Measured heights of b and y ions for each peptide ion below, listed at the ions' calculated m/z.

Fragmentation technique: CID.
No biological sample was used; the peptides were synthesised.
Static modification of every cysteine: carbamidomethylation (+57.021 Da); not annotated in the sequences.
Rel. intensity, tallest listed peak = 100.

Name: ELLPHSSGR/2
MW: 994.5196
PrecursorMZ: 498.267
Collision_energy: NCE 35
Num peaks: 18
175.119 2 y1
243.134 27 b2
272.135 15 y5++
319.172 3 y3
320.662 54 y6++
339.184 1 b6++
356.218 8 b3
377.204 22 y7++
406.204 13 y4
433.746 5 y8++
453.271 2 b4
543.263 6 y5
590.330 2 b5
640.316 100 y6
677.362 1 b6
753.400 14 y7
821.415 2 b8
866.484 1 y8

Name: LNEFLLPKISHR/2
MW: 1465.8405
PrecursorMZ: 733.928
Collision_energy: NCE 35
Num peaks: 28
228.134 7 b2
312.178 5 y2
357.177 16 b3
369.224 4 y6++
399.210 26 y3
425.767 6 y7++
478.284 1 b8++
482.309 4 y8++
504.245 25 b4
512.294 18 y4
534.826 2 b9++
555.843 25 y9++
578.342 1 b10++
617.329 30 b5
620.364 31 y10++
640.389 10 y5
646.872 4 b11++
677.385 33 y11++
737.442 15 y6
827.466 2 b7
850.526 100 y7
955.561 2 b8
963.610 48 y8
1068.645 16 b9
1110.678 18 y9
1155.677 2 b10
1239.721 7 y10
1292.736 12 b11

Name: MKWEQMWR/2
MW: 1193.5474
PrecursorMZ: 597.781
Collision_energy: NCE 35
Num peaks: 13
260.143 13 b2
361.198 7 y2
446.222 12 b3
492.239 7 y3
532.261 17 y7++
575.265 7 b4
620.297 17 y4
703.323 2 b5
749.340 26 y5
834.364 4 b6
935.419 100 y6
1020.443 4 b7
1063.514 3 y7

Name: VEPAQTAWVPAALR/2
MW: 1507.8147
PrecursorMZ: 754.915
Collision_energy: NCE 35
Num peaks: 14
525.267 3 b5
527.330 24 y5
556.814 1 y10++
626.398 14 y6
640.859 100 y12++
697.352 8 b7
705.380 2 y13++
812.478 19 y7
883.515 12 y8
982.499 14 b9
984.562 10 y9
1112.621 3 y10
1280.711 2 y12
1334.710 1 b13

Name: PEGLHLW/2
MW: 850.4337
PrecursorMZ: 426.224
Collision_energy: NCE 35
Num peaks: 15
205.097 82 y1
227.103 27 b2
267.637 26 b5++
284.124 4 b3
313.176 5 y5++
318.181 74 y2
324.179 38 b6++
377.698 3 y6++
397.208 13 b4
455.240 9 y3
534.267 100 b5
568.324 6 y4
625.346 72 y5
647.351 100 b6
754.388 22 y6

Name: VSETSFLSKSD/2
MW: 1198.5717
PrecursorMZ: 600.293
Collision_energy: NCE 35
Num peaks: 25
187.108 8 b2
221.077 43 y2
275.148 1 y5++
316.150 6 b3
349.172 44 y3
392.198 4 y7++
417.198 22 b4
436.204 89 y4
442.722 4 y8++
490.258 18 b9++
504.230 32 b5
507.243 21 y9++
533.774 61 b10++
549.288 77 y5
550.759 26 y10++
651.298 21 b6
696.356 64 y6
764.383 41 b7
783.388 67 y7
851.415 18 b8
884.436 55 y8
979.509 100 b9
1013.479 43 y9
1066.542 18 b10
1100.511 20 y10